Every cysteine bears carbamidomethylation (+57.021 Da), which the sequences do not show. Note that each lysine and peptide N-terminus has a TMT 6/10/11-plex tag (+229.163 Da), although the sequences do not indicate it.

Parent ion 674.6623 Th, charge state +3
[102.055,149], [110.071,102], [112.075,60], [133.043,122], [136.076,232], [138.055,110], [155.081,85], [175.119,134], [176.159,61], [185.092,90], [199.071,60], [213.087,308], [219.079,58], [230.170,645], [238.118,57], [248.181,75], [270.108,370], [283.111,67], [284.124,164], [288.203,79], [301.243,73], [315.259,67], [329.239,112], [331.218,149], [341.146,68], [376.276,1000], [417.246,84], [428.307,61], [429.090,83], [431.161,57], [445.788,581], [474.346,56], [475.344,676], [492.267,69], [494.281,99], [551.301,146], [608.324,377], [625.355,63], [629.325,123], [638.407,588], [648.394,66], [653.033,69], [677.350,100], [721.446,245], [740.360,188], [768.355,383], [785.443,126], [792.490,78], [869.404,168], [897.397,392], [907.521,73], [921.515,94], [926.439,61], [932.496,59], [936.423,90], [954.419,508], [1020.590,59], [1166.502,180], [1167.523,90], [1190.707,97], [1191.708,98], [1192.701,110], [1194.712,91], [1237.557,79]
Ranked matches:
1. TYGGCEGPDAM(ox)YVK	high, 99%
PTMs: oxidation on M11 | Chemical formula: C82[13C]8H138N18[15N]2O28S2 | Calculated monoisotopic mass: 2020.9640 Da | Precursor mass error: +0.5 ppm | Neutral mass: 2020.965 Da
What each peak is: 102.055 imm(E); 133.043 imm(C(cam)); 136.076 imm(Y); 155.081 internal GP; 185.092 internal PD-CO; 213.087 internal PD; 219.079 internal AM(ox); 230.170 cleaved tag; 270.108 internal GPD; 284.124 internal EGP; 331.218 b1; 341.146 internal GPDA; 376.276 y1; 431.161 internal PDAM(ox); 475.344 y2; 494.281 b2; 551.301 b3; 608.324 b4; 638.407 y3; 721.446 y4-CH4SO; 740.360 a5; 768.355 b5; 785.443 y4; 869.404 a6; 897.397 b6; 954.419 b7; 1166.502 b9

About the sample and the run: The sample derives from Rattus norvegicus. Recorded for this sample: strain: INS-1E; material: cell lysate; medium: Krebs-Ringer bicarbonate HEPES buffer; multiplexed conditions: high glucose 16.7 mM and low glucose 2.5 mM at 5, 30 and 60 min. Digestion of the proteins employed trypsin. Mass spectrometer used: LTQ Orbitrap Elite.